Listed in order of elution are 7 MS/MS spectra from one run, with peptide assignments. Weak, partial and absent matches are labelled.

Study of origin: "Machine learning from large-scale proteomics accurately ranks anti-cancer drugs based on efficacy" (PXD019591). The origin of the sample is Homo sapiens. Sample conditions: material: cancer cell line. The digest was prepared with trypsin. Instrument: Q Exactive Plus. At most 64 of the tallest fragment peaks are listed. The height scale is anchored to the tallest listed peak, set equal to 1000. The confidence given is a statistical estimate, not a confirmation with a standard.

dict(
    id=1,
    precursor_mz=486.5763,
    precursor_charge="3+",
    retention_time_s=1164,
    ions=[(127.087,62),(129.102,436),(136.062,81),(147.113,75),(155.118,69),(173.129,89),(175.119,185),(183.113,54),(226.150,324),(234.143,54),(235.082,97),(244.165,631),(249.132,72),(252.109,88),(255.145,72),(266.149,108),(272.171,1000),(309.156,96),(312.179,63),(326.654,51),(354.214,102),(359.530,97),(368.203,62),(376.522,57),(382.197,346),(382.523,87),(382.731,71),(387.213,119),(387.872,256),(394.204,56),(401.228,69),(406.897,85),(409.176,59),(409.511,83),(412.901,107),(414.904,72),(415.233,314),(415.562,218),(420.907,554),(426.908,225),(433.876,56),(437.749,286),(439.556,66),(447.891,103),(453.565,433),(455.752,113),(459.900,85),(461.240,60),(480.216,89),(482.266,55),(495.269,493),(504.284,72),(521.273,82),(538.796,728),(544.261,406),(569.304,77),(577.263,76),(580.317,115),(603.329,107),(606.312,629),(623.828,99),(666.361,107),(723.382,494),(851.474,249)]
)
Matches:
- LST[Phospho]PQKGPSTHPK, probability 0.65
- LS[Phospho]TPQKGPSTHPK, probability 0.35
Organism: Homo sapiens
Peak identities (best match):
129.102 → y_1-H2O
147.113 → y_1
173.129 → a_2
183.113 → b_2-H2O
244.165 → y_2
354.214 → internal PQK
480.216 → b_9-NH3++
538.796 → y_10++
569.304 → y_5
580.317 → y_11-H3PO4++
623.828 → y_12-H3PO4++
666.361 → y_6
723.382 → y_7
851.474 → y_8

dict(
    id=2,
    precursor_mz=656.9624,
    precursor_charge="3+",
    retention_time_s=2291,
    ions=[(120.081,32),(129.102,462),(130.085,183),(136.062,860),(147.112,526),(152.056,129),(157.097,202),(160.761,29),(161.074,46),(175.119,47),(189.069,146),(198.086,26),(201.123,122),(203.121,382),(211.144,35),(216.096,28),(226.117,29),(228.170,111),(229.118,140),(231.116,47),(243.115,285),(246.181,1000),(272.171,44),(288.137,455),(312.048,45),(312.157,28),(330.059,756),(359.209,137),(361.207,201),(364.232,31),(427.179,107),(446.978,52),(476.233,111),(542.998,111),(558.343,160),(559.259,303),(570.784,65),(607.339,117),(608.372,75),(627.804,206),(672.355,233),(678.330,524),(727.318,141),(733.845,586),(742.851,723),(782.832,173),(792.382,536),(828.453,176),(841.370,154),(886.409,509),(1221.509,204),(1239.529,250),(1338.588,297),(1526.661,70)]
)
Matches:
- VGMVETNS[Phospho]QDRPVDDVK, probability 0.99
Chemical formula: C77H130N23O33PS; Calculated mass: 1967.8660 Da; Mass error: -0.3 ppm; Matched intensity: 64%; Organism: Homo sapiens
Peak identities:
129.102 → a_2
130.085 → y_1-NH3
147.112 → y_1
157.097 → b_2
161.074 → internal GM-CO
189.069 → internal GM
198.086 → internal TN-H2O
201.123 → internal VE-CO
203.121 → internal MV-CO
216.096 → internal TN
228.170 → y_2-H2O
229.118 → internal VE
231.116 → internal MV
246.181 → y_2
288.137 → b_3
312.157 → internal PVD
361.207 → y_3
427.179 → internal PVDD
476.233 → y_4
570.784 → y_10-H3PO4++
627.804 → y_11-H3PO4++
672.355 → y_6
678.330 → y_12-H3PO4++
727.318 → y_12++
742.851 → y_13-H3PO4++
782.832 → y_13-H2O++
792.382 → y_14-H3PO4++
828.453 → y_7
841.370 → y_14++
886.409 → y_16-H3PO4++
1221.509 → y_10-NH3

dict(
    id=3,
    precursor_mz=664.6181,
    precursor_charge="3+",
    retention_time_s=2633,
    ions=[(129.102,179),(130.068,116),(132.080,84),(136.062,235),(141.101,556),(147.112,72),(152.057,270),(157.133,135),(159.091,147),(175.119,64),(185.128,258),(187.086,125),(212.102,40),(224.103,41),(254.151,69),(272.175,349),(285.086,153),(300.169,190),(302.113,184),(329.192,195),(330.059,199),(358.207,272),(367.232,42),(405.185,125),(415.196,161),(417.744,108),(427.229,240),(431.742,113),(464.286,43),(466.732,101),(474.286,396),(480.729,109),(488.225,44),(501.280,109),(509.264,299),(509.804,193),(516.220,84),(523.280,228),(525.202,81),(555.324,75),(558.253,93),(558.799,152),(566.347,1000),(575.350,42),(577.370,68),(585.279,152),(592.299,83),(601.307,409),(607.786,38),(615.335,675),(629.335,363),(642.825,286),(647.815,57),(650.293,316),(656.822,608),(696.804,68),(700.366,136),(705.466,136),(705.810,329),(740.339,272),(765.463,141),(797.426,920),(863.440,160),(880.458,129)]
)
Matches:
- IWDPT[Phospho]PSHT[Phospho]PAGAATPGR, probability 0.99
Chemical formula: C81H124N24O31P2; Calculated mass: 1990.8340 Da; Mass error: -0.7 ppm; Matched intensity: 32%; Organism: Homo sapiens
Peak identities:
159.091 → imm W
175.119 → y_1
272.175 → a_2
300.169 → b_2
329.192 → y_3
415.196 → b_3
501.280 → y_5
509.264 → y_11-H3PO4++
558.253 → y_11++
601.307 → y_13-H3PO4++
629.335 → y_7
650.293 → y_13++
700.366 → y_8
740.339 → y_15-H3PO4++
797.426 → y_9
880.458 → y_10-H3PO4

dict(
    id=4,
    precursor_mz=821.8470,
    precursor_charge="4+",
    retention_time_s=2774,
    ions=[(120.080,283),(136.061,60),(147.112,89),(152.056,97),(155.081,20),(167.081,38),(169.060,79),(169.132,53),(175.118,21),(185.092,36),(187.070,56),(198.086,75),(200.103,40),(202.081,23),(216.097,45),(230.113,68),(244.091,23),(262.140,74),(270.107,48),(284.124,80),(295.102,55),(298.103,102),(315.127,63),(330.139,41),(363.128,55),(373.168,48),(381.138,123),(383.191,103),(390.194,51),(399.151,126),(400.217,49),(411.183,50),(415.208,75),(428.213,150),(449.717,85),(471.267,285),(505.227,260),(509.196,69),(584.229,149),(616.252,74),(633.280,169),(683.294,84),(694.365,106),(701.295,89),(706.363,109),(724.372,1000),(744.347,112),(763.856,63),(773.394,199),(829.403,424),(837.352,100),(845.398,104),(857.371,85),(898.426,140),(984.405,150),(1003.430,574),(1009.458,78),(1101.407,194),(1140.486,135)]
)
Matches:
- EGETQGVAFEHESPADFQNSQS[Phospho]PVQDQDK, probability 0.85
- none of these, probability 0.15
Chemical formula: C134H199N38O57P; Calculated mass: 3283.3579 Da; Mass error: +0.3 ppm; Matched intensity: 36%; Organism: Homo sapiens
Peak identities:
120.080 → imm F
147.112 → y_1
169.060 → b_2-H2O
187.070 → b_2
262.140 → y_2
284.124 → internal PAD
298.103 → b_3-H2O
330.139 → internal QNS
373.168 → y_3-NH3
390.194 → y_3
399.151 → b_4-H2O
415.208 → y_7++
449.717 → y_8-H3PO4++
505.227 → y_4
584.229 → b_6-H2O
616.252 → y_5-NH3
633.280 → y_5
683.294 → b_7-H2O
701.295 → b_13++
829.403 → y_7
898.426 → y_8-H3PO4

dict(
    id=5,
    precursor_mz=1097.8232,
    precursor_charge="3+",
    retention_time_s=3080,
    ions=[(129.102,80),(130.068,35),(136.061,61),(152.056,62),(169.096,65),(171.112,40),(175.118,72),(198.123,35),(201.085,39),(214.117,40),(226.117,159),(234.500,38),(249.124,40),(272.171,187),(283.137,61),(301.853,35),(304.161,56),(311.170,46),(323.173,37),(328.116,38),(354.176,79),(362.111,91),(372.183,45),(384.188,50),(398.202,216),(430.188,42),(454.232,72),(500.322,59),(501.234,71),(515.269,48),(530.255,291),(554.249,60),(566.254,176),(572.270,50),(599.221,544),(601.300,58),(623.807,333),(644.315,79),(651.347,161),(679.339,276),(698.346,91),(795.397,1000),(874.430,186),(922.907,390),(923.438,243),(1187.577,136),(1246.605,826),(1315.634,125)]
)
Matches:
- VAESAAAAPQGGPELPPS[Phospho]PAS[Phospho]PPEQPPAPEER, probability 0.85
- VAES[Phospho]AAAAPQGGPELPPSPAS[Phospho]PPEQPPAPEER, probability 0.05
Chemical formula: C136H213N37O54P2; Calculated mass: 3290.4534 Da; Mass error: -1.7 ppm; Matched intensity: 61%; Organism: Homo sapiens
Peak identities (best match):
169.096 → internal AP
171.112 → b_2
175.118 → y_1
198.123 → internal PQ-CO
201.085 → internal AE
214.117 → internal AAA
226.117 → internal PQ
283.137 → internal PQG
304.161 → y_2
311.170 → internal AAAP
323.173 → internal QPP
354.176 → internal APQG
362.111 → internal PPS[Phospho]
398.202 → y_7++
530.255 → y_4
566.254 → internal PQGGPE
623.807 → y_11++
698.346 → y_6
795.397 → y_7
922.907 → y_17-H3PO4++
1246.605 → y_11
1315.634 → y_12-H3PO4

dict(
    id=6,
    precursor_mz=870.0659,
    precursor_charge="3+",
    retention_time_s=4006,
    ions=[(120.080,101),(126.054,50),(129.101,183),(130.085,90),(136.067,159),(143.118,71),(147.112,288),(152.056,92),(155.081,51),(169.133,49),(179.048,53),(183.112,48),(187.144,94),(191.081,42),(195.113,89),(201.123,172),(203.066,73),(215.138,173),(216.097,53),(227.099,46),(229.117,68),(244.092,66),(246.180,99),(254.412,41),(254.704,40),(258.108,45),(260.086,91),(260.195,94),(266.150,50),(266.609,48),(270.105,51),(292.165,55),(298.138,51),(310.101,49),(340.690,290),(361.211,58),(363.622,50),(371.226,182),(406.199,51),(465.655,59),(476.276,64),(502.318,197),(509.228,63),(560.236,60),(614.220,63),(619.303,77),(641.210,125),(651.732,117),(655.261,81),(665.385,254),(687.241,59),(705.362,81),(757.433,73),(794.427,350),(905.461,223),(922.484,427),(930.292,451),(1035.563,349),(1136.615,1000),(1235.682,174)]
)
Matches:
- ARS[Phospho]MDSSDLSDGAVTLQEYLELK, probability 0.85
- ARSMDS[Phospho]SDLSDGAVTLQEYLELK, probability 0.10
- ARSMDSS[Phospho]DLSDGAVTLQEYLELK, probability 0.05
Chemical formula: C106H175N28O44PS; Calculated mass: 2607.1775 Da; Mass error: -0.6 ppm; Matched intensity: 71%; Organism: Homo sapiens
Peak identities (best match):
129.101 → y_1-H2O
130.085 → y_1-NH3
147.112 → y_1
183.112 → internal LS-H2O
187.144 → internal TL-CO
201.123 → internal LS
203.066 → internal DS
215.138 → internal TL
229.117 → internal DL
244.092 → internal DGA
258.108 → internal QE
260.086 → internal SDG
260.195 → y_2
371.226 → y_3-H2O
406.199 → internal EYL
465.655 → b_8++
502.318 → y_4
614.220 → b_11-H2O++
641.210 → b_5
651.732 → b_12++
665.385 → y_5
794.427 → y_6
905.461 → y_7-NH3
922.484 → y_7
930.292 → b_8
1035.563 → y_8
1136.615 → y_9
1235.682 → y_10

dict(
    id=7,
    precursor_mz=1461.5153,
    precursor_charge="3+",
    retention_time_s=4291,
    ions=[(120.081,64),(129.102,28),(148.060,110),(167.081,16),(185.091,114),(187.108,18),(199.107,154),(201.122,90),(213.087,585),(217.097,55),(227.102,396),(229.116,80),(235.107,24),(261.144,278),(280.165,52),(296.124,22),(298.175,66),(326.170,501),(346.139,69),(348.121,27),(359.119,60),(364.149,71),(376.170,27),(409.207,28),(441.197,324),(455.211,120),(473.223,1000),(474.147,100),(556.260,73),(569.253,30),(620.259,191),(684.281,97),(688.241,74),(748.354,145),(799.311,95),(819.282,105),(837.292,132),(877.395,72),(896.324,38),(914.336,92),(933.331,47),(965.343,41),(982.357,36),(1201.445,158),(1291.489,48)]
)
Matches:
- FSEMMNNMGGDEDVDLPEVDGADDDS[Phospho]QDS[Phospho]DDEKM[Oxidation]PDLE, probability 0.90
Chemical formula: C167H254N42O84P2S4; Calculated mass: 4381.5253 Da; Mass error: -0.3 ppm; Matched intensity: 81%; Organism: Homo sapiens
Peak identities:
120.081 → imm F
148.060 → y_1
185.091 → internal PD-CO
199.107 → internal PE-CO
201.122 → internal DL-CO
213.087 → internal PD
217.097 → b_2-H2O
227.102 → internal PE
229.116 → internal DL
235.107 → b_2
261.144 → y_2
326.170 → internal DLP
346.139 → b_3-H2O
348.121 → internal SEM
359.119 → internal GGDE
364.149 → b_3
376.170 → y_3
441.197 → internal PEVD
455.211 → y_4-H2O
473.223 → y_4
556.260 → y_5-CH4SO
569.253 → internal PEVDGA
620.259 → y_5
748.354 → y_6
837.292 → b_7-NH3
877.395 → y_7
1291.489 → y_11-H3PO4